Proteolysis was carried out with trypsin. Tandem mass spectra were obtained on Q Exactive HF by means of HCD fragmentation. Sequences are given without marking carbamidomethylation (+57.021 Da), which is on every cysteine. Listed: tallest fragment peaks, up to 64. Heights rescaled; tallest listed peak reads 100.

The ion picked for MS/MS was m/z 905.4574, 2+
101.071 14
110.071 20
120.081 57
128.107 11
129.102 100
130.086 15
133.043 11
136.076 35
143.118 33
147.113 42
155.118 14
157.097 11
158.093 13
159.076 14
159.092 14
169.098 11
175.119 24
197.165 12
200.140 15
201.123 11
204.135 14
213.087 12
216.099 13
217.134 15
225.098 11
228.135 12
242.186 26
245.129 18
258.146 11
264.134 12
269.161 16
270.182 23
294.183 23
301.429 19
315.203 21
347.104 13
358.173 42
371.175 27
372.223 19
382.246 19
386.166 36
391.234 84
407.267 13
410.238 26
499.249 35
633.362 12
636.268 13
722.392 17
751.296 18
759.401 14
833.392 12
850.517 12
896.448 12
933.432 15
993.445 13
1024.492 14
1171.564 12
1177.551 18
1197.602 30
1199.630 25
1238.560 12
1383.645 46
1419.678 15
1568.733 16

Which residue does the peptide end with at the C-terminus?
K = lysine.

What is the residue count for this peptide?
It contains 15 residues.

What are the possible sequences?
1. KIANPDFFEDLEPFK (99%)

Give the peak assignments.
129.102 → y1-H2O
391.234 → y3
120.081 → imm(F)
1383.645 → y11
147.113 → y1
242.186 → b2
410.238 → b4-NH3
294.183 → y2
751.296 → PDFFED internal
1177.551 → b10
1568.733 → y13
130.086 → y1-NH3
1419.678 → b12
1024.492 → y8
636.268 → PDFFE internal
633.362 → y5
896.448 → prec-H2O++
1171.564 → y9

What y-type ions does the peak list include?
y1, y2, y3, y5, y8, y9, y11 and y13.